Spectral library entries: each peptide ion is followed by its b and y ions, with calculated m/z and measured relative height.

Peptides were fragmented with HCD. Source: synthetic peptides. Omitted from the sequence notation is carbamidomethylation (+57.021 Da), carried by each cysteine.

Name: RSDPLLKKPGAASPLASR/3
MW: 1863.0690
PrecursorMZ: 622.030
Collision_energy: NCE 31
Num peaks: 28
175.119 4 y1
262.151 1 y2
272.166 1 y5 2+
359.167 44 b3
456.220 2 b4
463.756 32 y10 2+
469.793 27 b8 2+
518.319 4 b9 2+
527.804 15 y11 2+
543.325 10 y5
546.830 1 b10 2+
569.304 12 b5
582.348 3 b11 2+
591.851 1 y12 2+
617.867 2 b12 2+
630.357 9 y6
661.383 3 b13 2+
682.388 29 b6
701.394 9 y7
753.462 11 y15 2+
772.431 6 y8
810.483 31 b7
829.453 17 y9
845.486 1 b17 2+
854.491 1 y17 2+
926.505 100 y10
938.578 24 b8
1054.600 6 y11

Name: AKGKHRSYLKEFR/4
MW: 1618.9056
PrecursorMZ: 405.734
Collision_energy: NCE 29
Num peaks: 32
161.597 1 y2 2+
175.119 6 y1
200.139 4 b2
226.119 1 y3 2+
290.166 3 y4 2+
310.175 1 b8 3+
322.187 18 y2
339.712 1 b6 2+
346.708 1 y5 2+
347.870 2 b9 3+
366.873 1 y8 3+
390.568 3 b10 3+
412.560 7 y9 3+
428.240 1 y6 2+
433.582 2 b11 3+
451.230 25 y3
455.258 4 y10 3+
464.759 5 b8 2+
474.265 100 y11 3+
482.605 1 b12 3+
516.963 25 y12 3+
521.301 12 b9 2+
522.315 1 b5
549.806 3 y8 2+
579.325 9 y4
585.349 2 b10 2+
618.336 19 y9 2+
682.383 1 y10 2+
692.409 1 y5
710.894 4 y11 2+
928.511 1 b8
1041.595 1 b9

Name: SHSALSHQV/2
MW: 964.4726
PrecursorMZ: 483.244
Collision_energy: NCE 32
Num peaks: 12
225.098 100 b2
246.145 9 y2
312.130 11 b3
360.675 5 b7 2+
383.204 7 y3
424.704 20 b8 2+
439.728 9 y8 2+
496.251 12 b5
583.283 11 b6
654.357 9 y6
720.342 7 b7
741.389 36 y7

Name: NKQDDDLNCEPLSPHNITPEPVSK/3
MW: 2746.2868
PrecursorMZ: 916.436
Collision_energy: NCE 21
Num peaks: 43
147.113 6 y1
234.145 24 y2
243.145 36 b2
371.204 16 b3
430.266 41 y4
486.231 16 b4
561.301 14 y10 2+
601.258 36 b5
609.828 81 y11 2+
616.746 6 b10 2+
653.344 32 y12 2+
656.361 30 y6
665.272 4 b11 2+
716.285 22 b6
721.814 3 b12 2+
757.409 30 y7
758.412 100 y14 2+
765.330 15 b13 2+
822.933 14 y15 2+
829.369 18 b7
870.493 10 y8
882.386 29 b15 2+
902.949 10 y16 2+
939.408 18 b16 2+
943.412 12 b8
959.970 26 y17 2+
984.536 17 y9
995.950 29 b17 2+
1016.512 33 y18 2+
1046.474 22 b18 2+
1074.026 40 y19 2+
1131.539 18 y20 2+
1159.521 39 b20 2+
1189.052 36 y21 2+
1218.648 24 y11
1232.485 30 b10
1253.082 59 y22 2+
1257.582 23 b22 2+
1301.098 6 b23 2+
1305.680 4 y12
1442.622 8 b12
1515.817 7 y14
1529.654 17 b13

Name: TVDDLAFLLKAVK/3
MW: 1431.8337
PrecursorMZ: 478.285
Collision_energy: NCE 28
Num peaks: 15
147.113 8 y1
201.123 23 b2
316.150 5 b3
317.218 4 y3
336.244 2 y6 2+
409.779 4 y7 2+
445.297 8 y8 2+
501.839 13 y9 2+
558.397 7 y5
559.353 11 y10 2+
616.866 100 y11 2+
666.400 13 y12 2+
671.481 14 y6
818.550 18 y7
889.587 19 y8

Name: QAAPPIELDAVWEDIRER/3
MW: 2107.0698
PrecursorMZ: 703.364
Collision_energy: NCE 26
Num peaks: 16
175.119 2 y1
200.103 17 b2
271.140 18 b3
287.177 9 y4 2+
573.347 4 y4
587.304 5 y9 2+
644.818 4 y10 2+
688.374 1 y5
701.360 7 y11 2+
765.881 15 y12 2+
822.423 4 y13 2+
870.949 55 y14 2+
919.476 100 y15 2+
954.994 41 y16 2+
990.513 6 y17 2+
1173.601 1 y9

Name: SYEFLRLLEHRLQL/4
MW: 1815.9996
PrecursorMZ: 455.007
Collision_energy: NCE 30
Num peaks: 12
132.102 23 y1
251.103 18 b2
333.706 22 y5 2+
479.961 16 y11 3+
522.975 46 y12 3+
577.330 30 y13 3+
589.362 18 y9 2+
645.904 41 y10 2+
666.405 31 y5
719.438 100 y11 2+
783.959 46 y12 2+
795.447 20 y6

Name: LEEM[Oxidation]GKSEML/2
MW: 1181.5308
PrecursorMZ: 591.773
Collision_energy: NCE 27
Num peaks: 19
132.102 46 y1
243.134 100 b2
263.142 34 y2
372.177 20 b3
460.705 11 b8 2+
470.709 17 y8 2+
479.217 7 y4
519.212 12 b4
526.225 35 b9 2+
535.231 11 y9 2+
576.233 4 b5
607.312 6 y5
664.333 44 y6
704.328 6 b6
811.369 38 y7
920.403 62 b8
940.411 86 y8
1051.443 47 b9
1069.454 34 y9

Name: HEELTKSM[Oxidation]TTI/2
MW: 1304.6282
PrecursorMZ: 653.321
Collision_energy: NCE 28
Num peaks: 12
233.150 31 y2
267.109 100 b2
396.151 14 b3
509.235 15 b4
537.250 23 b9 2+
587.774 39 b10 2+
610.283 24 b5
738.378 17 b6
797.407 19 y7
910.491 17 y8
1039.534 65 y9
1168.577 40 y10

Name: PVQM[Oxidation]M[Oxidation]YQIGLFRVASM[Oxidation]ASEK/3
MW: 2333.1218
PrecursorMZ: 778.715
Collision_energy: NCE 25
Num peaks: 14
147.113 59 y1
197.128 87 b2
325.187 94 b3
571.287 26 y10 2+
627.829 21 y11 2+
656.340 71 y12 2+
712.882 51 y13 2+
739.329 25 y7
858.443 64 y15 2+
931.961 79 y16 2+
986.478 38 b17 2+
1005.478 100 y17 2+
1069.508 98 y18 2+
1094.515 36 b19 2+

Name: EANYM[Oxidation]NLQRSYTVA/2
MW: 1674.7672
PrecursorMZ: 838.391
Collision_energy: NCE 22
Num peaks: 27
189.123 15 y2
201.087 4 b2
290.171 17 y3
315.130 8 b3
453.234 4 y4
478.193 3 b4
540.266 5 y5
568.761 5 b9 2+
612.277 15 b10 2+
625.229 5 b5
681.330 3 y11 2+
693.809 16 b11 2+
696.367 18 y6
738.351 3 y12 2+
744.333 100 b12 2+
793.867 27 b13 2+
824.426 13 y7
852.356 5 b7
937.510 4 y8
980.414 5 b8
1051.553 16 y9
1136.515 11 b9
1198.589 10 y10
1223.547 9 b10
1361.652 5 y11
1386.611 21 b11
1487.658 7 b12

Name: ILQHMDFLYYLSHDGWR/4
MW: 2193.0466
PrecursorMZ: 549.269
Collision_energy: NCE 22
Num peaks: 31
175.119 2 y1
227.175 23 b2
312.170 2 b5 2+
335.656 3 y5 2+
345.167 2 y8 3+
355.234 1 b3
369.684 7 b6 2+
379.172 4 y6 2+
399.521 15 y9 3+
418.220 2 y3
435.714 9 y7 2+
437.216 5 y10 3+
443.218 9 b7 2+
492.293 2 b4
499.760 9 b8 2+
517.246 45 y8 2+
581.292 5 b9 2+
598.778 100 y9 2+
613.947 8 y14 3+
655.320 20 y10 2+
656.633 42 y15 3+
694.328 69 y16 3+
728.854 7 y11 2+
738.360 7 b6
757.338 5 y6
786.367 5 y12 2+
851.888 4 y13 2+
885.429 31 b7
920.417 3 y14 2+
998.513 11 b8
1161.576 2 b9

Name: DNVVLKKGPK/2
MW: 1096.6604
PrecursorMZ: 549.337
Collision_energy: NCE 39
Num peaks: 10
147.113 83 y1
230.077 100 b2
244.166 11 y2
301.187 35 y3
329.146 19 b3
429.282 22 y4
434.803 15 y8 2+
557.377 21 y5
670.461 45 y6
769.529 46 y7

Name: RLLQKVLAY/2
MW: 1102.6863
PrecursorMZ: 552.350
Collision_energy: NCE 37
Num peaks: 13
182.081 61 y1
253.118 30 y2
270.192 8 b2
366.202 4 y3
369.753 44 b6 2+
383.277 28 b3
426.295 22 b7 2+
461.813 5 b8 2+
511.335 77 b4
639.430 100 b5
738.498 38 b6
851.583 16 b7
922.620 7 b8